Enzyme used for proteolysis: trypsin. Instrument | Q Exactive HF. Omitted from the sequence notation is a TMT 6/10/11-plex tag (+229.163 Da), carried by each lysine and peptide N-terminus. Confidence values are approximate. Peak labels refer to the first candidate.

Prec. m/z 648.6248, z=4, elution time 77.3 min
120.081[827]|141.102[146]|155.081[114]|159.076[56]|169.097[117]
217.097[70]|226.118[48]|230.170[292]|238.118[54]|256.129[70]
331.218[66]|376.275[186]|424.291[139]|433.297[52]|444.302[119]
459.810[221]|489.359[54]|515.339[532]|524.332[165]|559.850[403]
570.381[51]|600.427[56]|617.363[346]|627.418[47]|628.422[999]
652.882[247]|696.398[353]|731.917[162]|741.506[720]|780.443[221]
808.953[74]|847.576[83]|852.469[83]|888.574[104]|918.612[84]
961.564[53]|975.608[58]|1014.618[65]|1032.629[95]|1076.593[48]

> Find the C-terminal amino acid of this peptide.
The residue is lysine (K).

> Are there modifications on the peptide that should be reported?
None to report.

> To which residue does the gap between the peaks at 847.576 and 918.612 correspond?
Peak-to-peak difference 71.036; matches alanine (A), residue mass 71.037.

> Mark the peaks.
376.275 y1 +K, 847.576 y4 +GGK, 424.291 y4²⁺, 918.612 y5 +A, 459.810 y5²⁺, 524.332 y6²⁺ +E, 559.850 y7²⁺ +A, 617.363 y8²⁺ +D, 652.882 y9²⁺ +A, 696.398 y10²⁺ +S, 731.917 y11²⁺ +A, 780.443 y12²⁺ +P, 808.953 y13²⁺ +G, 852.469 y14²⁺ +S, 331.218 b1 +T, 444.302 b2 +L, 515.339 b3 +A, 628.422 b4 +L, 741.506 b5 +L, 888.574 b6 +F, 975.608 b7 +S, 1032.629 b8 +G, 1014.618 b8-H2O, 600.427 a4, 141.102 PA-CO internal, 155.081 GP internal, 159.076 AS internal, 169.097 PA internal, 226.118 GPA internal, 238.118 PAS-H2O internal, 256.129 PAS internal, 120.081 imm(F), 230.170 tag ion

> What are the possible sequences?
#1 TLALLFSGPASADAEAGGKK	almost certain

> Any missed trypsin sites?
Missed after K19; count 1.